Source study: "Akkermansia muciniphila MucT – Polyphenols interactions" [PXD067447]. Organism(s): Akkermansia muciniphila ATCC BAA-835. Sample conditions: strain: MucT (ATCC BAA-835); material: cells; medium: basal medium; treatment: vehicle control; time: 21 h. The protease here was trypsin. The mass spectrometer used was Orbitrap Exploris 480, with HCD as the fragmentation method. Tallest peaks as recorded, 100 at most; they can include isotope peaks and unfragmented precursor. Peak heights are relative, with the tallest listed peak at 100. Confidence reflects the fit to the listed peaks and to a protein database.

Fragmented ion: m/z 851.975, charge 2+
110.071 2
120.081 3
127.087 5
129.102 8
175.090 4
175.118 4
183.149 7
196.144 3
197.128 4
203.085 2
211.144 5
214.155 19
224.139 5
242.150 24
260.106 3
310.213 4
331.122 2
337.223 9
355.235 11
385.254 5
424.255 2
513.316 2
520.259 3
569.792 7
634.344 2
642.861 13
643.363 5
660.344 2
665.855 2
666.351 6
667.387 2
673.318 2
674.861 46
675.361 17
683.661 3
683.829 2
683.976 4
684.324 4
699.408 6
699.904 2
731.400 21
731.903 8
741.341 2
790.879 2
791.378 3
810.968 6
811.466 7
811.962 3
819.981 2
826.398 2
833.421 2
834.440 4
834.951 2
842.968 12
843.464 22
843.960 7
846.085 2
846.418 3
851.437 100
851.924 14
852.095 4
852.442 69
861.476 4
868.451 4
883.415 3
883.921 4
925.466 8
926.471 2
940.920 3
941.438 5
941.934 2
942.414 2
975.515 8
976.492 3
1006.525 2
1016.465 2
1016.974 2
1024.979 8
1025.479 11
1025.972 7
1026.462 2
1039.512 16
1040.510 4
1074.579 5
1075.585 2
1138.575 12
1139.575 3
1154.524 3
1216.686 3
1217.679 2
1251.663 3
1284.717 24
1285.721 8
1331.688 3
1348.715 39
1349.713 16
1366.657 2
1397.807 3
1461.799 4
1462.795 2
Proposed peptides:
1. QILPIVNGHAM[Oxidation]QPLR (near certain)
Formula: C75H127N23O20S | Source protein: Uncharacterized protein (Amuc_0464, B2UNJ0)
Matched peaks:
H immonium	110.071
y1	175.118
internal LP-CO	183.149
internal LP	211.144
a2	214.155
b2-H2O	224.139
b2	242.150
internal PIV	310.213
b3-H2O	337.223
b3	355.235
y3	385.254
internal PIVN	424.255
y4	513.316
y9(2+)	520.259
y10(2+)	569.792
y12-CH4SO(2+)	642.861
y12-CH4SO(2+) M+1	643.363
y5	660.344
y12-NH3(2+)	666.351
y6-CH4SO	667.387
y12(2+)	674.861
y12(2+) M+1	675.361
precursor-CH4SO(2+)	819.981
precursor-H2O(2+)	842.968
precursor-NH3(2+)	843.464
precursor-NH3(2+) M+1	843.960
y7	868.451
y8	925.466
y8 M+1	926.471
y9-CH4SO	975.515
y9	1039.512
y9 M+1	1040.510
y10-CH4SO	1074.579
y10-CH4SO M+1	1075.585
y10	1138.575
y10 M+1	1139.575
y11	1251.663
y12-CH4SO	1284.717
y12-CH4SO M+1	1285.721
y12-NH3	1331.688
y12	1348.715
y12 M+1	1349.713
y13-CH4SO	1397.807
y13	1461.799
y13 M+1	1462.795